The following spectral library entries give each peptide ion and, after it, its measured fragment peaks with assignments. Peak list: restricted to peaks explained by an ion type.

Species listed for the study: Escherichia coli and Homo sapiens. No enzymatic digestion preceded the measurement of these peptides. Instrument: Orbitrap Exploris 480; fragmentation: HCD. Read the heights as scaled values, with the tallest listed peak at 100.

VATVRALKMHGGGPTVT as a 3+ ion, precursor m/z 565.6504
110.0714  35 imm(H)
120.0661  57 y1
143.1180  9 a2
171.1128  11 b2
173.0925  5 internal-AT
201.1235  11 y2-H2O
219.1334  10 y2
527.3331  5 b5
554.3252  9 b10²⁺
559.6524  6 p-H2O³⁺
559.9822  7 p-NH3³⁺
582.8396  4 b11²⁺
611.3502  5 b12²⁺
631.3549  4 b13-NH3²⁺
639.8591  29 b13²⁺
653.8591  5 y13-H2O²⁺
688.3901  6 b14²⁺
703.3903  5 y14-H2O²⁺
711.4634  9 b7
729.9044  100 b15-H2O²⁺
738.9093  76 b15²⁺
779.4384  20 b16-H2O²⁺
788.4443  41 b16²⁺
839.5589  6 b8
970.5911  5 b9
1107.6489  5 b10
ID confidence: almost certain

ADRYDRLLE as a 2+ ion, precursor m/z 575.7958
136.0759  62 imm(Y)
148.0606  25 y1
159.0770  12 a2
243.1341  84 y2-H2O
261.1455  19 y2
343.1684  12 b3
380.6727  14 b6-NH3²⁺
389.1848  34 b6²⁺
445.7300  13 b7²⁺
474.2526  14 y7-NH3²⁺
482.7647  100 y7²⁺
502.2703  31 b8²⁺
530.3331  28 y4
566.7992  29 p-H2O²⁺
621.2584  28 b5
645.3578  16 y5
760.3296  35 b6-NH3
808.4218  43 y6
873.4229  59 b7-NH3
986.5089  17 b8-NH3
ID confidence: almost certain

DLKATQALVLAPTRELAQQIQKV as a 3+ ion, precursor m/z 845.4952
200.1399  14 internal-KA
201.1238  87 a2
229.1199  24 b2
242.1516  21 internal-QI
242.1880  15 internal-LK
246.1816  88 y2
257.1629  21 internal-QK
356.2302  25 y3-H2O
357.2142  47 b3
374.2417  32 y3
410.2411  25 b4-H2O
428.2515  73 b4
487.3267  14 y4
529.3000  23 b5
657.3582  16 b6
705.9077  15 y12²⁺
728.3942  22 b7
741.4280  17 y13²⁺
769.4609  63 y21³⁺
797.9689  21 y14²⁺
798.4715  25 y14²⁺ iso1
807.1588  28 y22³⁺
839.5037  17 p-H2O³⁺
839.8222  36 p-NH3³⁺
841.4805  22 b8
896.5264  16 b17²⁺
904.0453  30 y16²⁺
939.5665  39 y17²⁺
960.5568  16 b18²⁺
1003.5990  31 y18²⁺
1024.5848  24 b19²⁺
1054.1233  71 y19²⁺
1081.1317  29 b20²⁺
1089.6438  100 y20²⁺
1145.1700  17 b21²⁺
1153.6831  18 y21²⁺
1410.8107  18 y12
ID confidence: almost certain